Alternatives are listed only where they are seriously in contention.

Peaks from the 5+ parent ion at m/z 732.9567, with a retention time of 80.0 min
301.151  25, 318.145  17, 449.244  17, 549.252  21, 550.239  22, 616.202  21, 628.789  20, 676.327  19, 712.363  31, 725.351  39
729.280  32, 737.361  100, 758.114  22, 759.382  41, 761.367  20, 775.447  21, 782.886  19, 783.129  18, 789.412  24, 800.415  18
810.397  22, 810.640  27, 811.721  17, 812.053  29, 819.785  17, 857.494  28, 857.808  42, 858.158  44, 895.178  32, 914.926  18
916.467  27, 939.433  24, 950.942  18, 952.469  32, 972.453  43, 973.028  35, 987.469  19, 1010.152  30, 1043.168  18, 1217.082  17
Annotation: 800.415 y7, 549.252 y9++ +C(+57.02)H, 761.367 y13++, 914.926 y16++ +GYS, 1217.082 y22++, 811.721 y22+++, 318.145 b3-H2O, 812.053 y22+++ isotope
Putative IDs:
* SFTAQVIVMNHPGEIHAGYSPVLDC(+57.02)HTAHIAC(+57.02)K - 60%
* another sequence or form - 40%

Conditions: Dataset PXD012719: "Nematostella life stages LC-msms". The origin of the sample is Nematostella vectensis. The proteins underwent trypsin digestion. The peptide ions were fragmented by HCD; the mass spectrometer was Q Exactive.